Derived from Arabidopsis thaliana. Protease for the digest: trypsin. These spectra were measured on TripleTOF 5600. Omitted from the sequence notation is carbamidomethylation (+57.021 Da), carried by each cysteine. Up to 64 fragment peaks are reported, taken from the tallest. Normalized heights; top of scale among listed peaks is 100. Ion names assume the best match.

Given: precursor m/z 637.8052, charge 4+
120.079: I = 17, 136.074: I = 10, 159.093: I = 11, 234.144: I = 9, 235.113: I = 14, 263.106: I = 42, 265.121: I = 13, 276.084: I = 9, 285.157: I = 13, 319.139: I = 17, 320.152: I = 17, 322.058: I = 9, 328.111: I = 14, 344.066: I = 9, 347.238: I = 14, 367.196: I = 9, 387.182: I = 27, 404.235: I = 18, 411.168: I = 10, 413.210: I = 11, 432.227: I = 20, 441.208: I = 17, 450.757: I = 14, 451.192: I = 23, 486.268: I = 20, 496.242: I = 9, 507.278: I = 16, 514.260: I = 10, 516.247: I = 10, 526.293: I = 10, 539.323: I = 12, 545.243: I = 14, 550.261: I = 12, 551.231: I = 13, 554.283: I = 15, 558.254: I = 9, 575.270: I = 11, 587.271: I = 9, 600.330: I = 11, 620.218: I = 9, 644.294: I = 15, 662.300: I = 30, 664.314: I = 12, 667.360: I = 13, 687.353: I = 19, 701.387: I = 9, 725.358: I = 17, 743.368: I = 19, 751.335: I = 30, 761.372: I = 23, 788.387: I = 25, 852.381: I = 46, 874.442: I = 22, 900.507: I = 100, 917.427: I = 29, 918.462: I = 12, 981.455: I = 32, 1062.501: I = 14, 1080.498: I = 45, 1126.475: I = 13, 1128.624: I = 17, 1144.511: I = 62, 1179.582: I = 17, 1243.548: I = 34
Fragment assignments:
1144.511 → y(9)
852.381 → y(7)
1243.548 → y(10)
751.335 → y(6)
662.300 → b(7)
917.427 → y(8)-CH4SO
387.182 → int. ETGV
788.387 → y(7)-CH4SO
451.192 → y(3)
761.372 → b(8)
874.442 → b(9)
743.368 → b(8)-H2O
120.079 → F immonium
319.139 → int. FGN
644.294 → b(7)-H2O
1126.475 → y(9)-H2O
550.261 → y(4)
664.314 → y(5)
136.074 → Y immonium
587.271 → b(6)-H2O
Match: VSSTETGVIFGNIVYETSNVM(ox)ER
How sure: 0.90
Monoisotopic mass: 2547.2163 Da
Share of listed intensity explained: 39%
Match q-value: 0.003
Precursor neutral mass: 2547.192 Da